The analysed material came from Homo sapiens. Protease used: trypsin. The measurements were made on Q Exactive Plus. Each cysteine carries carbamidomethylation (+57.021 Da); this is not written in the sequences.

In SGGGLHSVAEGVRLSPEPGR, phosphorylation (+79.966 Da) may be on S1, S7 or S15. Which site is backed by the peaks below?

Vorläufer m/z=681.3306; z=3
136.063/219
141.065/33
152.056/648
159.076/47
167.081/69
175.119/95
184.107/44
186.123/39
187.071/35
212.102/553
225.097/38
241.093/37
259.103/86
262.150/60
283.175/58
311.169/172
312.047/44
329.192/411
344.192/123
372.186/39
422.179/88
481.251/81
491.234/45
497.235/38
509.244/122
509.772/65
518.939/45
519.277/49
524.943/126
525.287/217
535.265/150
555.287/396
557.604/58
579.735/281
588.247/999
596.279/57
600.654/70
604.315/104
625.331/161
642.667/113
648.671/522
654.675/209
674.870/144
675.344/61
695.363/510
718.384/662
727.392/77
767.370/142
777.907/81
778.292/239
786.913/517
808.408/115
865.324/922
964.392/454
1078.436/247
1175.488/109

ion(s): b7+ at 596.279 and b13++ at 604.315 | fits: S15 | does not fit: S7. Judged by b6+ at 509.244, b13++ at 604.315 and y14++ at 767.370, the fit is to S15 and not to S1. The modification is assigned to S15: SGGGLHSVAEGVRLS(+79.97)PEPGR.

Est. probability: 99%
Assignments: y1+ at 175.119, b4-H2O+ at 241.093, b4+ at 259.103, y3+ at 329.192, a5+ at 344.192, b5+ at 372.186, a6+ at 481.251, b6-H2O+ at 491.234, b6+ at 509.244, y5+ at 555.287, b7+ at 596.279, b13++ at 604.315, y12-H3PO4++ at 625.331, p-H3PO4+++ at 648.671, y13-H3PO4++ at 674.870, b15-H3PO4++ at 695.363, y14-H3PO4++ at 718.384, y14++ at 767.370, y15-H3PO4++ at 786.913, b17-H3PO4++ at 808.408